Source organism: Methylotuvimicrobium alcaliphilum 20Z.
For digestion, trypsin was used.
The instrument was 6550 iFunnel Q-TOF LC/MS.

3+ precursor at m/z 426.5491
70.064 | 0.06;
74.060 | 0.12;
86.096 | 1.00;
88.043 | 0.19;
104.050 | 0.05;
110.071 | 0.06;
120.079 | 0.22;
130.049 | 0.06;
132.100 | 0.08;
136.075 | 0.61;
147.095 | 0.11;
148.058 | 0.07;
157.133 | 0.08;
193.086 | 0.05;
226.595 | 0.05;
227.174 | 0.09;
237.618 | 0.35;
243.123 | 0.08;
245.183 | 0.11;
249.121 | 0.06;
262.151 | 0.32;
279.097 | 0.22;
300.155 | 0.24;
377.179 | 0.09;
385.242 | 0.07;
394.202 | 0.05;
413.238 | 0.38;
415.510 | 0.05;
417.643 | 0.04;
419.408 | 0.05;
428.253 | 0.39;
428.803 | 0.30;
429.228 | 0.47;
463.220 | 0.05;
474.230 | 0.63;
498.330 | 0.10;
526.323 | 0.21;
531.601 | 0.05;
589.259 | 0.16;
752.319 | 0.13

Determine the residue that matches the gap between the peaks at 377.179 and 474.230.
That is a gap of 97.051, so it matches proline (P) (residue mass 97.053).

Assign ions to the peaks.
70.064 (imm. P), 86.096 (imm. L/I), 136.075 (imm. Y), 157.133 (a2), 227.174 (int LI), 237.618 (y4++), 262.151 (y2), 279.097 (int YD), 300.155 (b3), 377.179 (y3), 385.242 (a4), 413.238 (b4), 474.230 (y4), 498.330 (a5), 526.323 (b5), 589.259 (y5), 752.319 (y6)

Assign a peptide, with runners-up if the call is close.
LADLIYDPDSR (prob. 99%)